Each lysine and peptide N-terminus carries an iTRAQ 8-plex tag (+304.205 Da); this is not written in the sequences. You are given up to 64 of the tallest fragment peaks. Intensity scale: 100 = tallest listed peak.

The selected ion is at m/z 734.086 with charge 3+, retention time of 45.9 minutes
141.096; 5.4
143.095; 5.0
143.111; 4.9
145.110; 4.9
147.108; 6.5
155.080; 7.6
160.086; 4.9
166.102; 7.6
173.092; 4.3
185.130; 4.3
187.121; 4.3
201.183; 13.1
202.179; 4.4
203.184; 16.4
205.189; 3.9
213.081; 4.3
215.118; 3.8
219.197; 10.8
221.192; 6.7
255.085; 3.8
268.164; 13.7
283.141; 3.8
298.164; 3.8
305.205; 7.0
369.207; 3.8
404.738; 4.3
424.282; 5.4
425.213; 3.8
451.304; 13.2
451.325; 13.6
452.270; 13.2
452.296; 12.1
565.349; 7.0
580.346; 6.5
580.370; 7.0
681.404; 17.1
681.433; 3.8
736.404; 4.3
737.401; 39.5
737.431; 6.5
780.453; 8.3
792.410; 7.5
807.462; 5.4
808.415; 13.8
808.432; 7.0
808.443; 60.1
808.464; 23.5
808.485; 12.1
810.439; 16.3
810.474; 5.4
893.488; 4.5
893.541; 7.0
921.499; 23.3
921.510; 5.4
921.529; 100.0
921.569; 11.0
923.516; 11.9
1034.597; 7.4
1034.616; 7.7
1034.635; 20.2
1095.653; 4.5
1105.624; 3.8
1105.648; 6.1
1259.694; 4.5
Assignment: FLGDAIIATAIETEK (90%)
Mods: only the fixed ones
Calculated mass: 2199.2612 Da
Cleavages seen: 11 of 14
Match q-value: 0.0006
Organism: Thermococcus eurythermalis
Observed mass: 2199.236 Da
Stretches of unproven order: L2-D4, T9-A10
Annotation:
921.529	b6+
808.443	b5+
737.401	b4+
681.404	y3+
810.439	y4+
451.325	y1+
452.270	b1+
923.516	y5+
780.453	a5+
1034.616	b7+
580.370	y2+
1105.648	b8+
424.282	a1+

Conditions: The sample was obtained from Thermococcus eurythermalis. Quantitative proteomics of the hyperthermophilic, piezophilic archaeon Thermococcus eurythermalis A501 under extreme stresses, here high hydrostatic pressure. Cells grown at 40 MPa (at 85°C and 95°C) were compared with the optimal condition (85°C, pH 7, 2.3% NaCl, 10 MPa), using quadruplicate cultures and 8-plex iTRAQ labelling. Sample conditions: strain: A501; material: cells; medium: Thermococcales rich medium; genome: CP008887-CP008888. The digest was prepared with trypsin. Analysis was carried out on TripleTOF 5600.